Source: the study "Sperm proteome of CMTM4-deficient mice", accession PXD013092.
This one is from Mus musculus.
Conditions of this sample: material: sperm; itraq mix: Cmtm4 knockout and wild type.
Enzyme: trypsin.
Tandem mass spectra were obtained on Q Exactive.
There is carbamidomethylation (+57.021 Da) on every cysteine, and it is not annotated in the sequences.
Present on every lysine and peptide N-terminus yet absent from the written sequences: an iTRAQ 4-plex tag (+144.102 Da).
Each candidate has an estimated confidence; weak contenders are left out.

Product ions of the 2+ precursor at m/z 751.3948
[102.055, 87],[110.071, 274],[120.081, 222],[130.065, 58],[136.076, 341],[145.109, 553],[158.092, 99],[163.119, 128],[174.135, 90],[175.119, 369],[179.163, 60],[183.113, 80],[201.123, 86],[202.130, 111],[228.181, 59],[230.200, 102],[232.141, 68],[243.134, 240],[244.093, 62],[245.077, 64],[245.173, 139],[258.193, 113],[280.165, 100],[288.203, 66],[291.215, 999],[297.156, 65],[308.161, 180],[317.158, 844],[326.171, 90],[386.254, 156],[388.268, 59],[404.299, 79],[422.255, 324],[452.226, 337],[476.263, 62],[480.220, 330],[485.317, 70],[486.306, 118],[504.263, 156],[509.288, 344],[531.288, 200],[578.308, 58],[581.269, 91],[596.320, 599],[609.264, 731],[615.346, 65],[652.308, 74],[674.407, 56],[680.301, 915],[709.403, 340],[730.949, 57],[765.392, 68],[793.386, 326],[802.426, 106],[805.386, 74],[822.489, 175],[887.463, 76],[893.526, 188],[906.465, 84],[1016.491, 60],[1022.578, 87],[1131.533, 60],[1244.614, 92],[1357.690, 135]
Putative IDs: {"GDYEALISSMK": "confident, 99%"}
PTMs: only the fixed ones
Calculated monoisotopic mass: 1500.7738 Da
Share of listed intensity explained: 65%
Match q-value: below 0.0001
Protein match: Coiled-coil domain-containing protein 63 (Ccdc63, Q8CDV6)
Protein positions: 101-111
Peak annotations:
[102.055, 87] imm E,[110.071, 274] ?,[120.081, 222] ?,[130.065, 58] ?,[136.076, 341] imm Y,[145.109, 553] whole tag,[158.092, 99] ?,[163.119, 128] ?,[174.135, 90] a1,[175.119, 369] ?,[179.163, 60] ?,[183.113, 80] internal IS-H2O,[201.123, 86] internal IS,[202.130, 111] b1,[228.181, 59] ?,[230.200, 102] ?,[232.141, 68] ?,[243.134, 240] ?,[244.093, 62] ?,[245.077, 64] ?,[245.173, 139] ?,[258.193, 113] ?,[280.165, 100] ?,[288.203, 66] ?,[291.215, 999] y1,[297.156, 65] ?,[308.161, 180] ?,[317.158, 844] b2,[326.171, 90] ?,[386.254, 156] ?,[388.268, 59] ?,[404.299, 79] ?,[422.255, 324] y2,[452.226, 337] a3,[476.263, 62] ?,[480.220, 330] b3,[485.317, 70] ?,[486.306, 118] ?,[504.263, 156] ?,[509.288, 344] y3,[531.288, 200] ?,[578.308, 58] y4-H2O,[581.269, 91] a4,[596.320, 599] y4,[609.264, 731] b4,[615.346, 65] ?,[652.308, 74] a5,[674.407, 56] ?,[680.301, 915] b5,[709.403, 340] y5,[730.949, 57] ?,[765.392, 68] a6,[793.386, 326] b6,[802.426, 106] ?,[805.386, 74] ?,[822.489, 175] y6,[887.463, 76] ?,[893.526, 188] y7,[906.465, 84] b7,[1016.491, 60] ?,[1022.578, 87] ?,[1131.533, 60] ?,[1244.614, 92] ?,[1357.690, 135] ?